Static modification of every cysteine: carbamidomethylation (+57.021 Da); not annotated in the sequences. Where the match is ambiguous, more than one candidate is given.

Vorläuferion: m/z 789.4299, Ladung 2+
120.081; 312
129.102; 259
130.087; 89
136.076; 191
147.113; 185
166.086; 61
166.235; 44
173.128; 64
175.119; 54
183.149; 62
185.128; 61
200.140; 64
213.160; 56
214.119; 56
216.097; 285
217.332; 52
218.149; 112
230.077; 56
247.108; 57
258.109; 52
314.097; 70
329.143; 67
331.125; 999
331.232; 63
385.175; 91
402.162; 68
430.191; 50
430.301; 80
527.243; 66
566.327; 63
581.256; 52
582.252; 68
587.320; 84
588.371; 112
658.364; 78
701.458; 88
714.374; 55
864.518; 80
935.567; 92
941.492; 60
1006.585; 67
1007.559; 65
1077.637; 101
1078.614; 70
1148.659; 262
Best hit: TNDVAAAAYLGTVIAK
ID confidence: 99%
Modified residues: none
Mass error: -0.5 ppm
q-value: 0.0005
Measured neutral mass: 1576.845 Da
Stretches of unproven order: T1-N2, G11-T12
Interpreted peaks:
129.102: y1-H2O
130.087: y1-NH3
136.076: imm(Y)
147.113: y1
185.128: internal-IA
200.140: y2-H2O
213.160: internal-VI
214.119: internal-AAA
216.097: b2
218.149: y2
230.077: internal-ND
314.097: b3-NH3
329.143: internal-NDV
331.125: b3
331.232: y3
430.191: b4
430.301: y4
566.327: y12-NH3++
588.371: y6
701.458: y7
864.518: y8
935.567: y9
1006.585: y10
1077.637: y11
1148.659: y12

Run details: Multi-omics study (metagenomics, metatranscriptomics, metabolomics and metaproteomics) of fecal microbiomes from people with Parkinson's disease, people with idiopathic REM sleep behaviour disorder (a prodrome of Parkinson's disease) and healthy controls. These runs are label-free metaproteomics of stool samples, aimed at functional differences of the gut microbiome between the groups. Fecal proteins reduced (DTT), alkylated (iodoacetamide), SP3 bead clean-up, trypsin digestion, two peptide elution fractions; nanoLC on Acclaim PepMap C18 coupled via TriVersa NanoMate to Q Exactive HF, full MS 350-1550 m/z at 120,000 resolution, label-free. Sample details: organism: human gut metagenome; material: feces; clinical group: idiopathic REM sleep behaviour disorder. The sample was digested using trypsin. Analysis was carried out on Q Exactive HF.